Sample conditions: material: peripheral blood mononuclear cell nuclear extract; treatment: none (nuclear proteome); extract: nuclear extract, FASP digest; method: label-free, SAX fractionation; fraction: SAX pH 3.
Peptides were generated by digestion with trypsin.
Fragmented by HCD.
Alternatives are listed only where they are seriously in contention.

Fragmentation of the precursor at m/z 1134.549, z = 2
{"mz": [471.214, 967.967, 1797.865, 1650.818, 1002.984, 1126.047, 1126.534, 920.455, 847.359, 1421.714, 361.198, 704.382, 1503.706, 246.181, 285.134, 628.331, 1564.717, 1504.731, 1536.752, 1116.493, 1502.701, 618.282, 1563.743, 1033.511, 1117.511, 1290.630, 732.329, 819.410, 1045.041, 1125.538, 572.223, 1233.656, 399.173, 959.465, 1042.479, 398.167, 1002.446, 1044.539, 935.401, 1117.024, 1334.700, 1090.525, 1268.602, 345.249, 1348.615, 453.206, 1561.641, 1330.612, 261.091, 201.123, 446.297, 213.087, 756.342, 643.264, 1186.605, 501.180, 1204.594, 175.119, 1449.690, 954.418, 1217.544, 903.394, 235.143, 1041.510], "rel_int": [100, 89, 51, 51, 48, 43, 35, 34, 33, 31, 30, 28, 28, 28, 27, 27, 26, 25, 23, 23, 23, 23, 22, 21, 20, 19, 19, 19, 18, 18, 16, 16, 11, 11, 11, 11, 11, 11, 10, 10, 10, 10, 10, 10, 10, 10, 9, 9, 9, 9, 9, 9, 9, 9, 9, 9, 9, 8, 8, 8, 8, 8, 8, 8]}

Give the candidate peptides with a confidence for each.
WFHFNDSTVTLTDEETVVK
Est. probability: 99%
Could also be: none in contention

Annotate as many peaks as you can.
246.181 is y2, 345.249 is y3, 446.297 is y4, 704.382 is y6, 819.410 is y7, 920.455 is y8, 1233.656 is y11, 1334.700 is y12, 1421.714 is y13, 1536.752 is y14, 1650.818 is y15, 1797.865 is y16, 967.967 is y17 2+, 1041.510 is y18 2+, 471.214 is b3, 618.282 is b4, 732.329 is b5, 847.359 is b6, 1348.615 is b11, 1449.690 is b12, 1564.717 is b13, 959.465 is y17-NH3 2+, 453.206 is b3-H2O, 1116.493 is b9-H2O, 1217.544 is b10-H2O, 1330.612 is b11-H2O, 903.394 is b15-NH3 2+, 1125.538 is precursor-H2O 2+, 1126.047 is precursor-NH3 2+, 201.123 is internal TV, 285.134 is internal FH